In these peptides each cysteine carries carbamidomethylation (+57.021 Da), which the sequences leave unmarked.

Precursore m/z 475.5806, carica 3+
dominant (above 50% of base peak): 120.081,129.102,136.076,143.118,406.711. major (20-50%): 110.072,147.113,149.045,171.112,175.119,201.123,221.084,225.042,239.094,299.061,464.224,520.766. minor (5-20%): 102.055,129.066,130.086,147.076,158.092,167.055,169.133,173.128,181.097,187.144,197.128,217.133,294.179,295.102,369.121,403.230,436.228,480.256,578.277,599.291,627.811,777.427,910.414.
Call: AVVDLN(deam)GRYFGGR, 99%
Monoisotopic mass: 1423.7208 Da; Protein: Splicing factor 45 (RBM17, Q96I25); Organism: Homo sapiens
Fragment assignments:
  120.081 immonium F
  136.076 immonium Y
  143.118 a2
  158.092 y1-NH3
  171.112 b2
  175.119 y1
  406.711 y7++
  436.228 y4
  464.224 y8++
  520.766 y9++
  578.277 y10++
  599.291 y5
  627.811 y11++
  910.414 y8-NH3

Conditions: Organism of origin: Homo sapiens. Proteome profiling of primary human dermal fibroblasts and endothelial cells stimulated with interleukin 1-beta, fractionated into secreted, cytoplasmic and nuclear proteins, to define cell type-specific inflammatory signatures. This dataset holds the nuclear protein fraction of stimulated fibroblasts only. Sample details: material: fibroblast cells; treatment: interleukin 1-beta; extract: nuclear protein fraction; method: data-dependent LC-MS/MS, Q Exactive, label-free. Digestion enzyme: trypsin. Method used for fragmentation: HCD.